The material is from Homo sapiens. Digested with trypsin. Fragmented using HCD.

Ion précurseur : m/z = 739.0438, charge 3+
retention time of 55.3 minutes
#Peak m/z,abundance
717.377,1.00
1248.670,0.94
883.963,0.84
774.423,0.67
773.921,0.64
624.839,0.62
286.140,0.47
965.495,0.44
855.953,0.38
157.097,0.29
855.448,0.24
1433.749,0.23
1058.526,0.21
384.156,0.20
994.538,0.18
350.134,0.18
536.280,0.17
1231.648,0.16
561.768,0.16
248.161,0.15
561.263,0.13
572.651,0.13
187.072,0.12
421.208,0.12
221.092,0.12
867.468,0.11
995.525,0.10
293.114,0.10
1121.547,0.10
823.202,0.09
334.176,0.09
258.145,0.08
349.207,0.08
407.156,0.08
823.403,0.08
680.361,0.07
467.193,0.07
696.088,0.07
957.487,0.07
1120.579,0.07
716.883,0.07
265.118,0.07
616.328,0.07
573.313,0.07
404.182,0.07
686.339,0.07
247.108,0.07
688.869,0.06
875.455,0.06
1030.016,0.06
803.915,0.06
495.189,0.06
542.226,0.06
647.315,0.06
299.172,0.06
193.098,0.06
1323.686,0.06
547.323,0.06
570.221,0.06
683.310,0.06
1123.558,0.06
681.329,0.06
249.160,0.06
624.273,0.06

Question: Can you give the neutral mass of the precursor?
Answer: First m/z − 1.00728, then × 3: 2214.110 Da.

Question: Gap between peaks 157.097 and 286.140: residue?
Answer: Gap: 129.043 | Match: glutamate (E) | Residue mass: 129.043

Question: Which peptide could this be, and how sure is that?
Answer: VGEYGYLGQPNAVRTNFTTK
Conf.: near certain, 99%

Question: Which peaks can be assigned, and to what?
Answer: 157.097 b2, 187.072 GE internal, 193.098 YG-CO internal, 221.092 YG internal, 248.161 y2, 258.145 a3, 265.118 EY-CO internal, 286.140 b3, 293.114 EY internal, 299.172 LGQ internal, 334.176 GYL internal, 349.207 y3, 350.134 GEY internal, 384.156 YGY internal, 407.156 GEYG internal, 616.328 y11-NH3²⁺, 624.839 y11²⁺, 680.361 y12-NH3²⁺, 688.869 y12²⁺, 717.377 y13²⁺, 773.921 y14²⁺, 774.423 y14²⁺+i, 855.448 y15²⁺, 855.953 y15²⁺+i, 867.468 y7, 875.455 y16-NH3²⁺, 883.963 y16²⁺, 965.495 y17²⁺, 1030.016 y18²⁺, 1058.526 y19²⁺, 1231.648 y11-NH3, 1248.670 y11, 1433.749 y13

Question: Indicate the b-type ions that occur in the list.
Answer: b2 and b3.

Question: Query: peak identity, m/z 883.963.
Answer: The peak at m/z 883.963 comes from y16²⁺, that is, the last 16 residues (GYLGQPNAVRTNFTTK), charge 2+.

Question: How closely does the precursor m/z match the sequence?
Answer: The deviation from the calculated m/z of 739.0429 is +1.2 ppm.